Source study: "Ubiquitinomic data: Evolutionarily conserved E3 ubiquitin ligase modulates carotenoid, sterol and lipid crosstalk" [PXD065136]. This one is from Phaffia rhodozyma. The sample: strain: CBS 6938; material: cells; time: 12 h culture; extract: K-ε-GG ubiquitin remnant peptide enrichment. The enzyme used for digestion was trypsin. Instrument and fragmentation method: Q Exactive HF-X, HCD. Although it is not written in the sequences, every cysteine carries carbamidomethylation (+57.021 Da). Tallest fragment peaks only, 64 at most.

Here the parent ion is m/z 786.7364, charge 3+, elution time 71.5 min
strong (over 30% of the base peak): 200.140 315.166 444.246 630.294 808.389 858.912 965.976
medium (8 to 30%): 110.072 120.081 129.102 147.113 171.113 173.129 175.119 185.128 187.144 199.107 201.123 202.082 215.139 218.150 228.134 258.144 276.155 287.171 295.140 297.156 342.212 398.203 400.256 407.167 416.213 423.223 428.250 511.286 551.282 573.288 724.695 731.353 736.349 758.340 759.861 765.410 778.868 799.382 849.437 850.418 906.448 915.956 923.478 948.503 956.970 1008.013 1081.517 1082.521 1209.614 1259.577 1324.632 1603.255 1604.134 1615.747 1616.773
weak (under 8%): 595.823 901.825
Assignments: 147.113 [y1 +K]; 276.155 [y2 +E]; 423.223 [y3 +F]; 551.282 [y4 +Q]; 765.410 [y6 +TI]; 923.478 [y8 +SA]; 1209.614 [y11 +GTQ]; 1324.632 [y12 +D]; 731.353 [y13(2+) +H]; 759.861 [y14(2+) +G]; 808.389 [y15(2+) +P]; 858.912 [y16(2+) +T]; 965.976 [y18(2+) +TL]; 201.123 [b2 +IS]; 315.166 [b3 +N]; 428.250 [b4 +I]; 129.102 [y1-H2O]; 258.144 [y2-H2O]; 906.448 [y8-NH3]; 799.382 [y15-H2O(2+)]; 956.970 [y18-H2O(2+)]; 297.156 [b3-H2O]; 511.286 [b5-H2O]; 173.129 [a2]; 287.171 [a3]; 400.256 [a4]; 171.113 [internal TP-CO]; 187.144 [internal IT-CO]; 199.107 [internal TP]; 200.140 [internal NI-CO]; 202.082 [internal SN]; 215.139 [internal IT]; 228.134 [internal NI]; 407.167 [internal PGHD]; 416.213 [internal SNIT]; 110.072 [immonium H]; 120.081 [immonium F]
Ranking:
#1 ISNITLTPGHDGTQSATIQFEK (0.99)
Modified residues: none
Chemical formula: C102H164N28O36
Precursor error: +0.5 ppm
Share of listed intensity explained: 66%
Protein: RNA recognition motif domain (A0A0F7SIF5)
Order taken from the database: I1-S2, T5-L6, G12-Q14, S15-A16, T17-I18